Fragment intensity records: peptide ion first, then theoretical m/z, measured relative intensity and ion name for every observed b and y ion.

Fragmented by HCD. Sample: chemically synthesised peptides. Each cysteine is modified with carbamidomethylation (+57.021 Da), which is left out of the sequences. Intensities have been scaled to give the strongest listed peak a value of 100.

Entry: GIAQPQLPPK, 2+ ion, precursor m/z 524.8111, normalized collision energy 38
147.113 11 y1
171.113 29 b2
242.150 9 b3
244.166 19 y2
340.211 6 y6^2
341.218 100 y3
370.208 1 b4
454.302 9 y4
467.261 1 b5
582.361 2 y5
679.414 43 y6
807.472 2 y7
878.509 6 y8

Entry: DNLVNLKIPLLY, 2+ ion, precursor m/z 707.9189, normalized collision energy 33
182.081 28 y1
230.077 100 b2
295.165 34 y2
343.161 58 b3
408.249 1 y3
442.230 11 b4
504.298 7 b9^2
505.302 29 y4
556.273 5 b5
560.840 1 b10^2
618.386 5 y5
669.357 11 b6
746.481 5 y6
797.452 3 b7
859.565 2 y7
910.536 19 b8
973.608 7 y8
1007.588 3 b9
1072.677 4 y9
1120.672 12 b10
1233.757 1 b11

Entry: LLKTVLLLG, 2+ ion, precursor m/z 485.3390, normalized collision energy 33
189.123 74 y2
227.175 28 b2
302.207 4 y3
334.739 6 b6^2
355.270 5 b3
456.318 8 b4
555.386 73 b5
668.471 100 b6
743.503 11 y7
781.555 97 b7

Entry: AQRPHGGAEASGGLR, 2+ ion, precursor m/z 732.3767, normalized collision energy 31
175.119 43 y1
200.103 18 b2
356.204 67 b3
402.246 5 y4
488.241 12 b10^2
506.252 5 y11^2
554.778 22 y12^2
560.315 30 y6
588.779 20 b13^2
590.316 5 b5
632.829 10 y13^2
645.321 5 b14^2
817.416 8 y9
874.438 30 y10
904.438 22 b9
975.476 8 b10
1011.497 10 y11
1108.549 100 y12
1119.529 5 b12
1176.550 8 b13
1289.635 15 b14

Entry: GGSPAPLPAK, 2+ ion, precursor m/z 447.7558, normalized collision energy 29
115.050 3 b2
147.113 11 y1
202.082 14 b3
218.150 4 y2
263.173 13 y5^2
298.692 2 y6^2
315.203 69 y3
347.218 70 y7^2
370.172 3 b5
390.734 6 y8^2
428.287 5 y4
525.340 100 y5
580.309 1 b7
596.377 28 y6
693.429 40 y7
780.461 1 y8

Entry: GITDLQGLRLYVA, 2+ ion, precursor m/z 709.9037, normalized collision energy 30
171.113 33 b2
189.123 34 y2
272.160 18 b3
387.187 31 b4
477.772 19 b9^2
500.271 33 b5
621.372 27 y5
734.456 17 y6
791.477 100 y7
919.536 73 y8
954.537 36 b9
1032.620 25 y9
1067.621 41 b10
1147.647 35 y10
1230.684 43 b11
1248.695 26 y11

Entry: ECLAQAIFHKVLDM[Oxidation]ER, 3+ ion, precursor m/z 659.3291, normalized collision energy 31
175.119 6 y1
290.081 34 b2
403.165 7 b3
451.197 17 y3
453.739 5 y7^2
474.202 2 b4
522.269 19 y8^2
566.224 9 y4
595.803 24 y9^2
652.345 19 y10^2
679.308 16 y5
687.864 54 y11^2
751.893 37 y12^2
778.376 24 y6
787.411 100 y13^2
843.953 64 y14^2
906.471 20 y7
923.969 4 y15^2
1043.530 11 y8
1190.599 10 y9
1303.683 1 y10